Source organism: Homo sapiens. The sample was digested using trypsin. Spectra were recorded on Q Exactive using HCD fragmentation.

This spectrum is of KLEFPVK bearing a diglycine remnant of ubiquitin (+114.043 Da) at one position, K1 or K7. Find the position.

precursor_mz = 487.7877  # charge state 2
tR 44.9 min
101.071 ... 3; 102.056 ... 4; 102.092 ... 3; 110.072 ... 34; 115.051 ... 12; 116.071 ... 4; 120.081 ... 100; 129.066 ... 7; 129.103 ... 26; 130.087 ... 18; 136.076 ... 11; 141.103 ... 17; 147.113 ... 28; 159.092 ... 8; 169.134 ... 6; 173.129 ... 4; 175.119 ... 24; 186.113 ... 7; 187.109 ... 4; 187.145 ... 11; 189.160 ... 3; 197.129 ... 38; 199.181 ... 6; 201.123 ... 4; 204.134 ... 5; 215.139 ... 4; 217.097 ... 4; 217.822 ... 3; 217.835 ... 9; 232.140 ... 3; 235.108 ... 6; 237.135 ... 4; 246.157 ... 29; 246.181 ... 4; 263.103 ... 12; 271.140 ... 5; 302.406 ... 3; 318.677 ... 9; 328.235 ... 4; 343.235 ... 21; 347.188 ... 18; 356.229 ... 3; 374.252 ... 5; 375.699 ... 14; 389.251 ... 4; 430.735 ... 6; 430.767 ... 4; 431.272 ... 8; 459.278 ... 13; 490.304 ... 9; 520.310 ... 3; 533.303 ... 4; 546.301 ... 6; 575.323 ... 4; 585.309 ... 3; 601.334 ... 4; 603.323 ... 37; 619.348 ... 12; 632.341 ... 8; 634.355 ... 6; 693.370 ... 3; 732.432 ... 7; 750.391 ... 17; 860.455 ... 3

The signal assigned to y1 at 147.113, y4 at 490.304 and y5 at 619.348 is compatible with K1 and not with K7. Result: site K1, K[GG]LEFPVK.

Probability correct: 0.99
Ion assignments:
102.056,immonium E
120.081,immonium F
129.103,y1-18
130.087,y1-17
147.113,y1
246.181,y2
328.235,a2
343.235,y3
356.229,b2
490.304,y4
601.334,y5-18
619.348,y5
632.341,b4
732.432,y6